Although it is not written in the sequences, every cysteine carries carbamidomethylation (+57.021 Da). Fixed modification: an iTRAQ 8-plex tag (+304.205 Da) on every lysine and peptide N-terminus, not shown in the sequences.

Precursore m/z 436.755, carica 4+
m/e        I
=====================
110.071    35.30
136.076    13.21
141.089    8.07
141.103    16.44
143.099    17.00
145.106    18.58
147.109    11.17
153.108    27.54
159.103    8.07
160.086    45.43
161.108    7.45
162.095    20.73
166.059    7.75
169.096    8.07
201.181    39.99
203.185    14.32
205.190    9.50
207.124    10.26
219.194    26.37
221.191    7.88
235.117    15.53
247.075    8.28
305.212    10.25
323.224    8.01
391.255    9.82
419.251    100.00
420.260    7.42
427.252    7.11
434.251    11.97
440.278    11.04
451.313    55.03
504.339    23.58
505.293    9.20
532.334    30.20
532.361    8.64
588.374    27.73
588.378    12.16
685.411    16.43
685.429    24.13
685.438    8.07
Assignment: NLLMDPAPHK
P(correct): 99%
PTMs: only the fixed ones | Theoretical neutral mass: 1742.9963 Da | Intensity explained: 40% | Bonds covered: 5 of 9 | From protein: Microtubule-associated protein 1S (Map1s, Q8C052) | Residues: 107-116 | Species: Mus musculus | Measured neutral mass: 1742.991 Da | Stretches of unproven order: L3-A7
Ions assigned:
  451.313 y(1) +K
  588.378 y(2) +H
  685.429 y(3) +P
  419.251 b(1) +N
  532.334 b(2) +L
  391.255 a(1)
  504.339 a(2)
  110.071 Imm-H
  305.212 cleaved tag

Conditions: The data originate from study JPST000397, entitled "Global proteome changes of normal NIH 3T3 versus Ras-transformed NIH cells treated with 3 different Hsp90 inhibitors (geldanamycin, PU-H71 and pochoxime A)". This one is from Mus musculus. Conditions of this sample: material: cultured fibroblast cells; time: 24 h treatment; medium: DMEM with 10% fetal bovine serum; mixed in run: normal NIH-3T3 and Ras-transformed NIH-3T3 cells treated with vehicle (DMSO), geldanamycin, PU-H71 or pochoxime A. Enzyme: trypsin. The instrument was TripleTOF 5600.